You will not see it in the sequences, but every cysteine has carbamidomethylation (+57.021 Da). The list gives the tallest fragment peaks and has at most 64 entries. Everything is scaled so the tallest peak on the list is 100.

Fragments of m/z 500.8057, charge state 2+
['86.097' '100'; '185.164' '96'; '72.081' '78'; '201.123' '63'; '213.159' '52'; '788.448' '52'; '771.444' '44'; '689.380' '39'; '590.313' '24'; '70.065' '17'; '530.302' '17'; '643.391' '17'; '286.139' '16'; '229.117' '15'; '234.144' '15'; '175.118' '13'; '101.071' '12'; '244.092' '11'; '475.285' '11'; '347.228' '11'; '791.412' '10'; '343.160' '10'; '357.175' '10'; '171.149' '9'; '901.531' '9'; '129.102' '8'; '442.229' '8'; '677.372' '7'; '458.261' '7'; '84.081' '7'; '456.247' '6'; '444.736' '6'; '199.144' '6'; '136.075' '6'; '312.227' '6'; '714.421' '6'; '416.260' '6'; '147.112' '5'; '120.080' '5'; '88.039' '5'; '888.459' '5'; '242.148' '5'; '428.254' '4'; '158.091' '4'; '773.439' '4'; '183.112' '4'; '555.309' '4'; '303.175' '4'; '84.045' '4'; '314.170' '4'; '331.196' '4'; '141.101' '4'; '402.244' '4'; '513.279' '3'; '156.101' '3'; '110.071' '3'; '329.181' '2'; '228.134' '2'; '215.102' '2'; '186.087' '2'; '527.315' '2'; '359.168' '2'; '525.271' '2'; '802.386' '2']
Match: VLVVDQLSK
Confidence: confident, 99%
Also possible: none
PTMs: none; Calculated mass: 999.5964 Da; Mass error: +0.4 ppm; Backbone bonds with an ion: 8 of 8; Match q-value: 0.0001
Matched peaks: 86.097 [imm(L/I)], 185.164 [a2], 72.081 [imm(V)], 201.123 [int. LS], 213.159 [b2], 788.448 [y7], 689.380 [y6], 590.313 [y5], 234.144 [y2], 101.071 [imm(Q)], 244.092 [int. DQ], 475.285 [y4], 347.228 [y3], 343.160 [int. VDQ], 357.175 [int. DQL], 171.149 [int. VV-CO], 901.531 [y8], 129.102 [y1-H2O], 442.229 [int. VVDQ], 458.261 [y4-NH3], 84.081 [imm(K-NH3)], 456.247 [int. VDQL], 199.144 [int. VV], 312.227 [b3], 147.112 [y1], 88.039 [imm(D)], 242.148 [int. QL], 183.112 [int. LS-H2O], 84.045 [imm(Q-NH3)], 314.170 [int. VVD], 329.181 [int. QLS], 215.102 [int. VD]

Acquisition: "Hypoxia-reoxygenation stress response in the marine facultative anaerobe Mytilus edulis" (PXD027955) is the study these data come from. Taxonomy: Mytilus edulis. The sample: material: digestive gland mitochondria; extract: phosphoprotein enrichment; treatment: hypoxia-reoxygenation (10 min anoxia, 15 min reoxygenation). Proteolysis was carried out with trypsin. Data acquired on Q Exactive.